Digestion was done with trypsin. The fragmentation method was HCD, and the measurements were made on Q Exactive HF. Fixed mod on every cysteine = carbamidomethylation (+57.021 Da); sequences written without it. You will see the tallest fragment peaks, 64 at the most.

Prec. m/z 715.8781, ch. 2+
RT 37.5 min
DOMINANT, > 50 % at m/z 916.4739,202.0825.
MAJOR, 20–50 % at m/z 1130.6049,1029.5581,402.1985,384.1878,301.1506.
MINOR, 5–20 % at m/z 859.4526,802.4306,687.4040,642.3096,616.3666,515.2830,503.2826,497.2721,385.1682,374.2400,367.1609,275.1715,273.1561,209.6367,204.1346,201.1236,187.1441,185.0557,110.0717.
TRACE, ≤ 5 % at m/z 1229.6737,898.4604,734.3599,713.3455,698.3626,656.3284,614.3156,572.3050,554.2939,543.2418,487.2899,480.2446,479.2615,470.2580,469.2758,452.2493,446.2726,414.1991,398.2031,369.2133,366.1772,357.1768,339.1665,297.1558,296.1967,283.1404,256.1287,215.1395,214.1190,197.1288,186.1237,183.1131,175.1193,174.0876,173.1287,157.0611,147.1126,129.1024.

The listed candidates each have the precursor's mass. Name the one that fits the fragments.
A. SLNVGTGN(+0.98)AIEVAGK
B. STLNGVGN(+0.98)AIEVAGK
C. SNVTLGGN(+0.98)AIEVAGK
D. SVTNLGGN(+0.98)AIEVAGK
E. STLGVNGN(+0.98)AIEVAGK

(C)

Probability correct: 99%
Fragment matches:
  129.1024 y1-H2O
  147.1126 y1
  173.1287 internal VT-CO
  174.0876 a2
  183.1131 internal VT-H2O
  185.0557 b2-NH3
  186.1237 y2-H2O
  187.1441 internal TL-CO
  197.1288 internal TL-H2O
  201.1236 internal VT
  202.0825 b2
  204.1346 y2
  214.1190 internal NV
  215.1395 internal TL
  273.1561 a3
  275.1715 y3
  283.1404 b3-H2O
  301.1506 b3
  357.1768 internal GN(+0.98)AI
  374.2400 y4
  384.1878 b4-H2O
  385.1682 b4-NH3
  402.1985 b4
  487.2899 a5
  497.2721 b5-H2O
  503.2826 y5
  515.2830 b5
  554.2939 b6-H2O
  572.3050 b6
  616.3666 y6
  687.4040 y7
  802.4306 y8
  859.4526 y9
  898.4604 y10-H2O
  916.4739 y10
  1029.5581 y11
  1130.6049 y12
  1229.6737 y13